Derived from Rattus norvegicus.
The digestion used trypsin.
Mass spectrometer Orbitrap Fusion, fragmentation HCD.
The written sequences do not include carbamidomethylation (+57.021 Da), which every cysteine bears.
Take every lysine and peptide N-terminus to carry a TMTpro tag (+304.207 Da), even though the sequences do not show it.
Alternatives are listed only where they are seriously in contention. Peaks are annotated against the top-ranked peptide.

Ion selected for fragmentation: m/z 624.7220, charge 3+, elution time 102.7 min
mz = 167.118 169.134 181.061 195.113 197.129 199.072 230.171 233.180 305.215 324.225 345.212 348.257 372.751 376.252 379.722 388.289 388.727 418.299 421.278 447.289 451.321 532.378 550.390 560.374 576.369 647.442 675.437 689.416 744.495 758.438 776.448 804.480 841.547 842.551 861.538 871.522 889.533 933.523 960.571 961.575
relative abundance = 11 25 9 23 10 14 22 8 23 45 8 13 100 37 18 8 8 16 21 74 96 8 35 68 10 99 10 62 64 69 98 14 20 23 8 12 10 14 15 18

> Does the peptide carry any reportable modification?
No modification to report.

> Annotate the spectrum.
| m/z | ion |
|---|---|
| 451.321 | y1 +K |
| 550.390 | y2 +V |
| 647.442 | y3 +P |
| 324.225 | y3^2+ |
| 744.495 | y4 +P |
| 372.751 | y4^2+ |
| 841.547 | y5 +P |
| 421.278 | y5^2+ |
| 376.252 | b1 +A |
| 447.289 | b2 +A |
| 560.374 | b3 +L |
| 689.416 | b4 +E |
| 776.448 | b5 +S |
| 889.533 | b6 +I |
| 960.571 | b7 +A |
| 758.438 | b5-H2O |
| 871.522 | b6-H2O |
| 348.257 | a1 |
| 532.378 | a3 |
| 861.538 | a6 |
| 167.118 | int. PP-CO |
| 169.134 | int. PV-CO |
| 195.113 | int. PP |
| 197.129 | int. PV |
| 305.215 | cleaved tag |
| 961.575 | b7 M+1 |

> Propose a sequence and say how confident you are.
AALESIAAPPPVK (high)

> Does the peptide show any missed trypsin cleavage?
The peptide contains none.